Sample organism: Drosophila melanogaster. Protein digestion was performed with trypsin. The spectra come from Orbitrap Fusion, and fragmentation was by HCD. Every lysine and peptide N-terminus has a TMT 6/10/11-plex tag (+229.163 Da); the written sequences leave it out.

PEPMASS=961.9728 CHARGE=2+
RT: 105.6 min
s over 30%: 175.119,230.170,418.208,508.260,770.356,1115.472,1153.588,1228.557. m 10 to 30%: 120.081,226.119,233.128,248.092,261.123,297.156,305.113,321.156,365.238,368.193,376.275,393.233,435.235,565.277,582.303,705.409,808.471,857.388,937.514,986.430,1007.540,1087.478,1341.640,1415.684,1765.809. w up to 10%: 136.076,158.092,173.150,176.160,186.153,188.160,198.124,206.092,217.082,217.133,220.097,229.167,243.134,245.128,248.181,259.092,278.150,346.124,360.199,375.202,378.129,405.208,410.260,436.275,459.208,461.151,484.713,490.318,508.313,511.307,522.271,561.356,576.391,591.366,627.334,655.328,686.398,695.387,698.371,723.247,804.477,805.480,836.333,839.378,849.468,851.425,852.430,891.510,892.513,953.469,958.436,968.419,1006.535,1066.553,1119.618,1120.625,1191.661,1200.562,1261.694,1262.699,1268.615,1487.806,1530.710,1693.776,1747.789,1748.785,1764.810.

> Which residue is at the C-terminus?
Arginine, symbol R.

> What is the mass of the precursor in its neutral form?
1921.931 Da, i.e. (m/z − 1.00728) × 2.

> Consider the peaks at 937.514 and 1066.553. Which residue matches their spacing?
A gap of 129.039 fits glutamate (E), residue mass 129.043.

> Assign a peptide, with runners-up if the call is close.
YDFDSEELIFPYR, 0.99

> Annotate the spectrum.
175.119 y1
435.235 y3
582.303 y4
695.387 y5
808.471 y6
937.514 y7
1066.553 y8
1153.588 y9
1268.615 y10
1415.684 y11
1530.710 y12
393.233 b1
508.260 b2
655.328 b3
770.356 b4
857.388 b5
986.430 b6
1115.472 b7
1228.557 b8
1341.640 b9
158.092 y1-NH3
321.156 y2-NH3
418.208 y3-NH3
565.277 y4-NH3
839.378 b5-H2O
968.419 b6-H2O
365.238 a1
627.334 a3
958.436 a6
1087.478 a7
1200.562 a8
217.082 internal SE
217.133 internal FP-CO
233.128 internal PY-CO
243.134 internal EL
245.128 internal FP
259.092 internal EE
261.123 internal PY
346.124 internal SEE
378.129 internal DFD
459.208 internal SEEL
461.151 internal DSEE
120.081 imm. F
136.076 imm. Y
230.170 whole tag